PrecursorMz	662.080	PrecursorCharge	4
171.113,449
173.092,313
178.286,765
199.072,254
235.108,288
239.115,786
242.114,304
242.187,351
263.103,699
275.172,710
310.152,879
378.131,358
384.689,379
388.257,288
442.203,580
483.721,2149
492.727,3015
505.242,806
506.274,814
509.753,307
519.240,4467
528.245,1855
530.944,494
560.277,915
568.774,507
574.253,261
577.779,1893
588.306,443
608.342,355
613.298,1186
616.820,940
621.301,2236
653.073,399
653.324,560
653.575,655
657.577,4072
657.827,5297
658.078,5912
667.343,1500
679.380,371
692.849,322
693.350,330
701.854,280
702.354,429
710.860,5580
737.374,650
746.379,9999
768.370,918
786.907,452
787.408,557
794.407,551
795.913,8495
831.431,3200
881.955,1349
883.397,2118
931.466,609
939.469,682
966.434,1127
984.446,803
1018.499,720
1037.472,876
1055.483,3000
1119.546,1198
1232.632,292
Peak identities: no ion series assigned
Peptide: none found
Measured neutral mass: 2644.291 Da

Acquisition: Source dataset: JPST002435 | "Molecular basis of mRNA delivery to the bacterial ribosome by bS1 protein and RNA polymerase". Sample from Escherichia coli. Sample conditions: fraction: peptide SEC fraction 7. Protein digestion was performed with trypsin. Data were collected with HCD fragmentation on Orbitrap Fusion Lumos.